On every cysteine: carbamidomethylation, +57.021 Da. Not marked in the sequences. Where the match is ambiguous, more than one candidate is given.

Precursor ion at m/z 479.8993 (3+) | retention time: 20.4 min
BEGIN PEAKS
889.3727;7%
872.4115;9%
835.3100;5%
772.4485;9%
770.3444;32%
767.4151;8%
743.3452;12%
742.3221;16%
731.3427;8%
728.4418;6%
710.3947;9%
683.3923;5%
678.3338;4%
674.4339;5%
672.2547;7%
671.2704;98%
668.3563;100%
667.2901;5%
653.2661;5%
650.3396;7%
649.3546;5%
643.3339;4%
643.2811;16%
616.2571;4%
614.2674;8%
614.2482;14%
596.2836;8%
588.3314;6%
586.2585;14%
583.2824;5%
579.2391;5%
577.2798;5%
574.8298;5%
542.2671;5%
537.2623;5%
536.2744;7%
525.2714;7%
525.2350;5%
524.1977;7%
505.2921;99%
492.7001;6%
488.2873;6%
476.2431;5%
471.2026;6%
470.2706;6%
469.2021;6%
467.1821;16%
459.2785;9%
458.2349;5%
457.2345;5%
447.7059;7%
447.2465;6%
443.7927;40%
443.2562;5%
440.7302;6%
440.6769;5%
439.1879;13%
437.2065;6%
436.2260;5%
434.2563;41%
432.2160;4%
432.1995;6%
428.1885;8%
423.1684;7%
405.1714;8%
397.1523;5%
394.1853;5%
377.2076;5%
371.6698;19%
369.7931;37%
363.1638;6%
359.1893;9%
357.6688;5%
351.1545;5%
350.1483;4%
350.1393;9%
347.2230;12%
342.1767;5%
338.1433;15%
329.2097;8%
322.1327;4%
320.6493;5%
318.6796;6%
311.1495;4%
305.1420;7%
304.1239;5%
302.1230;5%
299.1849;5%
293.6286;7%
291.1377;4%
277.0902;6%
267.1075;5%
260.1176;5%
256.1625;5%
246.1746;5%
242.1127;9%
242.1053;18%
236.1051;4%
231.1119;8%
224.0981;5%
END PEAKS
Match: AEHEFGVYASTVK
ID confidence: 0.99
Alternative assignments: none close
Modifications: none; Calculated mass: 1436.6936 Da; Bond coverage: 9 of 12; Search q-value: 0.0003; Measured neutral mass: 1436.676 Da
Peaks accounted for:
y2 +VK 246.17
y3 +T 347.22
y4 +S 434.26
y5 +A 505.29
y6 +Y 668.36
y7 +V 767.42
b3 +AEH 338.14
b4 +E 467.18
b5 +F 614.25
b6 +G 671.27
b7 +V 770.34
y3-H2O 329.21
y6-H2O 650.34
y10-NH3^2 542.27
b6-H2O 653.27
a4 439.19
a5 586.26
int EH 267.11
int ASTV 359.19

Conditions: The enzyme used for digestion was trypsin.